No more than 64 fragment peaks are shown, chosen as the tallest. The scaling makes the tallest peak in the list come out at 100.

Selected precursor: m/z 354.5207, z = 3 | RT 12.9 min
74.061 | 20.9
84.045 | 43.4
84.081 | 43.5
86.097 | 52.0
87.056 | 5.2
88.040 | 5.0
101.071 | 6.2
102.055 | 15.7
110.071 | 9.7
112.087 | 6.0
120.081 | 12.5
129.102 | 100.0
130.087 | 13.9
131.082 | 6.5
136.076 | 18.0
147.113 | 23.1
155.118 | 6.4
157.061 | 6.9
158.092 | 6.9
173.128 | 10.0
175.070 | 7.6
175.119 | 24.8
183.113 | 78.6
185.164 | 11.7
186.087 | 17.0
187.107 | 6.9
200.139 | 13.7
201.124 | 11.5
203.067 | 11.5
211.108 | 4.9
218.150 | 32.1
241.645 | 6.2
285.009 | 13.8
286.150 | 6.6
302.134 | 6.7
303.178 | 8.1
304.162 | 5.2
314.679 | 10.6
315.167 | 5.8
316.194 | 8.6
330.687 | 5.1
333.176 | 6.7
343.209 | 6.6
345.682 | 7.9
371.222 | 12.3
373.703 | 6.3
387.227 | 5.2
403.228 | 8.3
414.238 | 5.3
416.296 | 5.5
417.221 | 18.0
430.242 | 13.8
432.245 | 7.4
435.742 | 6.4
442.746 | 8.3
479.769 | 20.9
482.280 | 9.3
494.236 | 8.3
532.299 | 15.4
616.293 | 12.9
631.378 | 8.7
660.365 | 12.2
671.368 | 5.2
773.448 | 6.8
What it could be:
1. EVSDVAKDAK	0.99
Elemental formula: C44H76N12O18; Theoretical neutral mass: 1060.5401 Da; Mass error: +0.2 ppm; Matched intensity: 42%; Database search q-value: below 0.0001; Neutral mass: 1060.540 Da; Stretches of unproven order: E1-V2, V5-K7
Peak assignments: y1-H2O 129.10 | immonium K-NH3 84.08 | immonium E-H2O 84.05 | y2 218.15 | y1 147.11 | y1(2+) 74.06 | y8(2+) 417.22 | a1 102.06 | y1-NH3 130.09 | y2-H2O 200.14 | a2 201.12 | y6 631.38 | y6(2+) 316.19 | internal-VSD 302.13 | y3 333.18 | y7(2+) 373.70 | y3-H2O 315.17 | immonium D 88.04 | b2-H2O 211.11

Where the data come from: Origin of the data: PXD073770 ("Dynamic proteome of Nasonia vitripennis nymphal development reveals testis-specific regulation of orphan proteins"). The biological material was derived from Nasonia vitripennis. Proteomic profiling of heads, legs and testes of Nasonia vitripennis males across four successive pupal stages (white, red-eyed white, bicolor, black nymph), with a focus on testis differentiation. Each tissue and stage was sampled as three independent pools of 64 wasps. Protease for the digest: trypsin. Run on Q Exactive HF.